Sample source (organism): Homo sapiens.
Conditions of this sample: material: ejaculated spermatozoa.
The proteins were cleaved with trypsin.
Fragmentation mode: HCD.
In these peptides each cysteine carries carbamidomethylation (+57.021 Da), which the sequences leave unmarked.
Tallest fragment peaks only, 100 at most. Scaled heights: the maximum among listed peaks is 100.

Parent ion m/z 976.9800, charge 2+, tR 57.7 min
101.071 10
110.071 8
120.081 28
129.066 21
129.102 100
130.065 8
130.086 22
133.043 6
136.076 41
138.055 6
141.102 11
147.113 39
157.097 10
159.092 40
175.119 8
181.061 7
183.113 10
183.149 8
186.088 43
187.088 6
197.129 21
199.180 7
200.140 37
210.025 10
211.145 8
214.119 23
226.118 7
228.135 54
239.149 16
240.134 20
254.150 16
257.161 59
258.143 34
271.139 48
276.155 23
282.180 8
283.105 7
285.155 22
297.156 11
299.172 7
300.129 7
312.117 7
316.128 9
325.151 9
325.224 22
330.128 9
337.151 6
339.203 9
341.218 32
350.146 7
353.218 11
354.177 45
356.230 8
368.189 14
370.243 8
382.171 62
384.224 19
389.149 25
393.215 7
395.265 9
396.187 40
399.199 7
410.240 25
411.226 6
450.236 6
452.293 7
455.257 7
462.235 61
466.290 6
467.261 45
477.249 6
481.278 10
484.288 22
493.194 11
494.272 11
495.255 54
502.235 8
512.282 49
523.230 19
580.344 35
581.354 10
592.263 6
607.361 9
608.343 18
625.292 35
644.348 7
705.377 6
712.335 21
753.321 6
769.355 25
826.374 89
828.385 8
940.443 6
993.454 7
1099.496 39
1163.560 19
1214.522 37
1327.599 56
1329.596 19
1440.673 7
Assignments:
- 147.113: y1 +K
- 276.155: y2 +E
- 462.235: y3 +W
- 625.292: y4 +Y
- 712.335: y5 +S
- 769.355: y6 +G
- 826.374: y7 +G
- 1099.496: y9 +CI
- 1214.522: y10 +D
- 1327.599: y11 +L
- 1440.673: y12 +I
- 129.066: b2 +GA
- 186.088: b3 +G
- 285.155: b4 +V
- 399.199: b5 +N
- 512.282: b6 +L
- 129.102: y1-H2O
- 130.086: y1-NH3
- 258.143: y2-H2O
- 382.171: b5-NH3
- 494.272: b6-H2O
- 495.255: b6-NH3
- 607.361: b7-H2O
- 608.343: b7-NH3
- 101.071: a2
- 257.161: a4
- 484.288: a6
- 157.097: GV internal
- 200.140: NL-CO internal
- 214.119: VN internal
- 228.135: NL internal
- 271.139: GVN internal
- 316.128: WE internal
- 341.218: NLI internal
- 384.224: GVNL internal
- 389.149: LDC internal
- 502.235: ILDC internal
- 133.043: imm C(cam)
- 136.076: imm Y
- 159.092: imm W
First choice: GAGVNLILDCIGGSYWEK selected as M+1 (probable)
Mods: only the fixed ones
Protein's organism: Homo sapiens
Measured neutral mass: 1951.945 Da (M+1 peak)
Order not shown by the fragments: G1-A2, C10-I11